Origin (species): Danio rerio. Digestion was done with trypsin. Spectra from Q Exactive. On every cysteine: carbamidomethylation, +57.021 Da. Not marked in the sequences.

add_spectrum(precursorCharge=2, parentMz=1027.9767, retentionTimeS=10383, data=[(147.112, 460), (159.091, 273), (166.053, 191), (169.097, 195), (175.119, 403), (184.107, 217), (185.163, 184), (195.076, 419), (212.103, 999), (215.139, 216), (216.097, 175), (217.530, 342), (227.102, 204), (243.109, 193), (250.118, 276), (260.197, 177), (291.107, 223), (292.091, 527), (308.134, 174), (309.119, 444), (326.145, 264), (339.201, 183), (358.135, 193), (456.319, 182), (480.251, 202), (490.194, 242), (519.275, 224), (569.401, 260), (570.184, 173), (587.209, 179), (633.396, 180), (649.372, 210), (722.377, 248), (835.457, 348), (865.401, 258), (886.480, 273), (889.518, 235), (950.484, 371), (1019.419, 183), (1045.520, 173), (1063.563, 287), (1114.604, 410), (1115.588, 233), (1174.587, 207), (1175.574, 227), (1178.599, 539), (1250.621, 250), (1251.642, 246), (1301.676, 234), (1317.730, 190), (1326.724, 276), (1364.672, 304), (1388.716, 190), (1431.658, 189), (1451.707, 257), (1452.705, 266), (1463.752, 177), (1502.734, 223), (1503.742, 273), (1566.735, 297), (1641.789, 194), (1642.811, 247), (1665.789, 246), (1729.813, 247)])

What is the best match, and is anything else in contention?
NPNYDSWDLDSDIM[Oxidation]LIK, probability 99%

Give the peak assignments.
147.11 is y1+; 260.20 is y2+; 633.40 is y5+; 835.46 is y7+; 950.48 is y8+; 1063.56 is y9+; 1178.60 is y10+; 1364.67 is y11+; 1451.71 is y12+; 1566.74 is y13+; 865.40 is y14++; 212.10 is b2+; 326.15 is b3+; 456.32 is y4-CH4SO+; 569.40 is y5-CH4SO+; 1114.60 is y10-CH4SO+; 1502.73 is y13-CH4SO+; 1665.79 is y14-CH4SO+; 195.08 is b2-NH3+; 308.13 is b3-H2O+; 309.12 is b3-NH3+; 587.21 is b5-NH3+; 184.11 is a2+; 490.19 is int(PNYD); 159.09 is W immonium; 1452.71 is y12+ isotope; 1503.74 is y13-CH4SO+ isotope

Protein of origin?
trypsin (prss59.1, F1R894), residues 93 to 109.

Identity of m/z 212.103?
m/z: 212.103 | Ion: b2+ | Description: the first 2 residues (NP), charge 1+

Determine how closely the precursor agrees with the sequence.
Calc. m/z 1027.9724, error +4.2 ppm.

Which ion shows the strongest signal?
m/z 212.103 represents b2+, namely the first 2 residues (NP), charge 1+.